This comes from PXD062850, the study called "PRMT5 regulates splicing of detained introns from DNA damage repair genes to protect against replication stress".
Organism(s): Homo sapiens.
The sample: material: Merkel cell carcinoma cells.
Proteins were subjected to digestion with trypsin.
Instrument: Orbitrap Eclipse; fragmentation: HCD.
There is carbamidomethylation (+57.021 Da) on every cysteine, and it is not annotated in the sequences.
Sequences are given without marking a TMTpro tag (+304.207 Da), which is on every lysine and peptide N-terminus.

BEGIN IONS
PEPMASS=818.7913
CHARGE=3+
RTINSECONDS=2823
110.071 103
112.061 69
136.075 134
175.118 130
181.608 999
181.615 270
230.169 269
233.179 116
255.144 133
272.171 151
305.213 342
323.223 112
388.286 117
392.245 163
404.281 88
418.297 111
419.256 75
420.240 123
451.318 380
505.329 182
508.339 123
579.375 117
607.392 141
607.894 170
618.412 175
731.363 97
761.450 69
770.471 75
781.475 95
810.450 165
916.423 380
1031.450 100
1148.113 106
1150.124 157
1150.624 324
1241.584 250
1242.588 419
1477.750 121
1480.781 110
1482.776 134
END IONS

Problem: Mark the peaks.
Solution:
136.08 Imm-Y
175.12 y1
255.14 y2-NH3
272.17 y2
305.21 whole tag
392.25 b1
505.33 b2
607.39 b5^2
607.89 b5^2 M+1
618.41 b3
781.48 b4
916.42 y8
1031.45 y9
1241.58 y11

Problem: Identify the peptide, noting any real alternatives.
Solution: SLIYKPLDGEWGTNPR
Confidence in the match: very strong, 99%

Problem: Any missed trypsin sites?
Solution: None present.